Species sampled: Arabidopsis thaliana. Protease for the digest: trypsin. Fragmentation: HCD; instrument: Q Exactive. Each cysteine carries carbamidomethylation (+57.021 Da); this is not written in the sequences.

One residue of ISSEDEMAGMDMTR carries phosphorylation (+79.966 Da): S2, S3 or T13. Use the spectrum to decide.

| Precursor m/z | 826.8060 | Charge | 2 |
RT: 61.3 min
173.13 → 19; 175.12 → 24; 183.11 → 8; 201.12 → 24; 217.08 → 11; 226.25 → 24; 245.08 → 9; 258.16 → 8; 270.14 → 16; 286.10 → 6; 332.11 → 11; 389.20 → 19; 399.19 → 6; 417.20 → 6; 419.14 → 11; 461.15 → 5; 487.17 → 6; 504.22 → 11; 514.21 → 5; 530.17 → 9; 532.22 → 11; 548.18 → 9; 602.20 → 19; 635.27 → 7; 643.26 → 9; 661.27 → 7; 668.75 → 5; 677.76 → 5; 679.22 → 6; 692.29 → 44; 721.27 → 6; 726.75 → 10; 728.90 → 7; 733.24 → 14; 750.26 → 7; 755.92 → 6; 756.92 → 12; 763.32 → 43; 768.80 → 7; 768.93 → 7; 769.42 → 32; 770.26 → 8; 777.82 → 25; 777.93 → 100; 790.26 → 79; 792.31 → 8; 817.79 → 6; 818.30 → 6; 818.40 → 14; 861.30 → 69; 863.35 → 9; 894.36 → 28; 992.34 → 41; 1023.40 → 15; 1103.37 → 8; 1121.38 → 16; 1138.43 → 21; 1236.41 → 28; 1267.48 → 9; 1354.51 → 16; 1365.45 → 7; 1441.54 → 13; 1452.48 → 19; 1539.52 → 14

A fit to y6+ at 790.26, y7+ at 861.30 and y8+ at 992.34 is obtained with T13 and not with S3. y6+ at 790.26, y7+ at 861.30 and y8+ at 992.34 will fit T13 but will not fit S2. With the modification at T13, the peptide reads ISSEDEMAGMDMT[Phospho]R.

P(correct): 0.99
Interpreted peaks: 790.26 (y6+); 861.30 (y7+); 692.29 (y6-H3PO4+); 763.32 (y7-H3PO4+); 992.34 (y8+); 1236.41 (y10+); 894.36 (y8-H3PO4+); 777.82 (p-H3PO4++); 201.12 (b2+); 175.12 (y1+); 1138.43 (y10-H3PO4+); 389.20 (y3-H3PO4+); 173.13 (a2+); 602.20 (y4+); 1452.48 (y12+); 1121.38 (y9+); 270.14 (b3-H2O+); 1354.51 (y12-H3PO4+); 1023.40 (y9-H3PO4+); 1539.52 (y13+); 733.24 (y5+); 1441.54 (y13-H3PO4+); 332.11 (internal SED); 532.22 (b5+); 504.22 (y4-H3PO4+); 217.08 (internal SE); 419.14 (internal SSED); 726.75 (y12++); 1267.48 (y11-H3PO4+); 245.08 (internal ED); 643.26 (b6-H2O+); 863.35 (b8+); 183.11 (b2-H2O+); 1103.37 (y9-H2O+); 258.16 (y2-H3PO4+); 792.31 (b7+); 770.26 (y13++); 661.27 (b6+); 1365.45 (y11+); 635.27 (y5-H3PO4+); 487.17 (y3+); 721.27 (y13-H3PO4++); 399.19 (b4-H2O+); 417.20 (b4+); 817.79 (p-H2O++); 677.76 (y12-H3PO4++); 461.15 (internal SEDE); 514.21 (b5-H2O+)